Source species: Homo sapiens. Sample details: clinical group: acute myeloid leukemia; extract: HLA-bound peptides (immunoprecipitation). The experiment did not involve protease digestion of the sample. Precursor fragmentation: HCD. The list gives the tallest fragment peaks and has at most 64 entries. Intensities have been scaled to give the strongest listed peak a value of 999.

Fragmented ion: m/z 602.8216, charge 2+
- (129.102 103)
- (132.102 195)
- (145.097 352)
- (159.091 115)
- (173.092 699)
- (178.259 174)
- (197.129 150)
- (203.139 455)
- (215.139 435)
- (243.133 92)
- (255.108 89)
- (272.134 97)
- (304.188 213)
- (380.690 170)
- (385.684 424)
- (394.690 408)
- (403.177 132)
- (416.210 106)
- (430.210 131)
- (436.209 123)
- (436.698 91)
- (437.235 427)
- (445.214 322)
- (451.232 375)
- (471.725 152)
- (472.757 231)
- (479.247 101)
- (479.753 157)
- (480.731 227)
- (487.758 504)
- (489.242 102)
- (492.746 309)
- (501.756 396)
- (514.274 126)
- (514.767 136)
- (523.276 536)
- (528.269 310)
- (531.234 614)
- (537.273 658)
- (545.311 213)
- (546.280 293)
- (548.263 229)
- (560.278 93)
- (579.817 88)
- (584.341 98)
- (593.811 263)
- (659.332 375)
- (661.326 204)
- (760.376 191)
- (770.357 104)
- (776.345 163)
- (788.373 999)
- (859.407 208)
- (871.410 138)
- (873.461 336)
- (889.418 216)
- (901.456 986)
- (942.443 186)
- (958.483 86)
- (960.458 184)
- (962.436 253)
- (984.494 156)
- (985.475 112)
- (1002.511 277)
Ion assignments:
132.10	y1+
145.10	internal TA-CO
173.09	internal TA
197.13	internal IT-H2O
203.14	y2+
215.14	internal IT
243.13	internal EI
255.11	b2-NH3+
272.13	b2+
304.19	y3+
385.68	b6-H2O++
394.69	b6++
403.18	b3+
416.21	internal RMQ
451.23	b7++
492.75	b8-H2O++
501.76	b8++
528.27	b9-H2O++
531.23	b4+
537.27	b9++
545.31	y9++
593.81	parent-H2O++
659.33	b5+
760.38	a6+
770.36	b6-H2O+
788.37	b6+
873.46	a7+
901.46	b7+
984.49	b8-H2O+
985.48	b8-NH3+
1002.51	b8+
Match: DRMQKEITAL
Match confidence: near certain
Intensity explained: 62%
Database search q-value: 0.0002
Neutral mass: 1203.629 Da